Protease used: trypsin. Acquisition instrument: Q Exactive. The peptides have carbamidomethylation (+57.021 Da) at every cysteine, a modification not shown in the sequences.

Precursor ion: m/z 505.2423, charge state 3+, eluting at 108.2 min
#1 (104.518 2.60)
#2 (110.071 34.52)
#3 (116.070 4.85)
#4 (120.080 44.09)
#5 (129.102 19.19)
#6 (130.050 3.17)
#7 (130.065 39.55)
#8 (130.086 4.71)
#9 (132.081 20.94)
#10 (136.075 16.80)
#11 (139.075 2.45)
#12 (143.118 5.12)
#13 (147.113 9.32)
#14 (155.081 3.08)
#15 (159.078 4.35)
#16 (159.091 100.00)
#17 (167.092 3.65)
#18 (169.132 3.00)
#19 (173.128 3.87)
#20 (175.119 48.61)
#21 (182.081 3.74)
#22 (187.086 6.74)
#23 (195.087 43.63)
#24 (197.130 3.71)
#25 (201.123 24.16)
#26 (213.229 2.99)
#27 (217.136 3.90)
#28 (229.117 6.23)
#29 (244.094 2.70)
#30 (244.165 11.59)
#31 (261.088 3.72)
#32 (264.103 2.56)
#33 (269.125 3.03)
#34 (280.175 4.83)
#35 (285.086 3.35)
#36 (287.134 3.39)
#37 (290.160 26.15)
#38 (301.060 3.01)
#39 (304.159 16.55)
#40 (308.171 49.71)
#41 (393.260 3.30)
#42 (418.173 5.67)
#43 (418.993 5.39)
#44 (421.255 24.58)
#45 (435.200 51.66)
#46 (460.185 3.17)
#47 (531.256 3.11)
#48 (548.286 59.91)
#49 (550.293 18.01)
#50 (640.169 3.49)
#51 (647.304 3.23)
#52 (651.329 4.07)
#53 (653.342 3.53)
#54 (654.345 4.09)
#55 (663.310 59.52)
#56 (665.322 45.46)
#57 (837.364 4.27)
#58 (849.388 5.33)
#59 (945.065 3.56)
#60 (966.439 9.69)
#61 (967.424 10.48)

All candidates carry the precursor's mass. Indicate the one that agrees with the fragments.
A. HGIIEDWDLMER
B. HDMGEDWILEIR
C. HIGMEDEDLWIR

It's A: HGIIEDWDLMER.

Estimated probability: 99%
Peak assignments: immonium H = 110.071; immonium W = 159.091; a2 = 167.092; y1 = 175.119; b2 = 195.087; DL-CO internal = 201.123; DL internal = 229.117; ME internal = 261.088; a3 = 280.175; y2-NH3 = 287.134; b3-H2O = 290.160; y2 = 304.159; b3 = 308.171; a4 = 393.260; y3-NH3 = 418.173; b4 = 421.255; y3 = 435.200; y4-NH3 = 531.256; y4 = 548.286; b5 = 550.293; b6-H2O = 647.304; y5 = 663.310; b6 = 665.322; y6 = 849.388; b8 = 966.439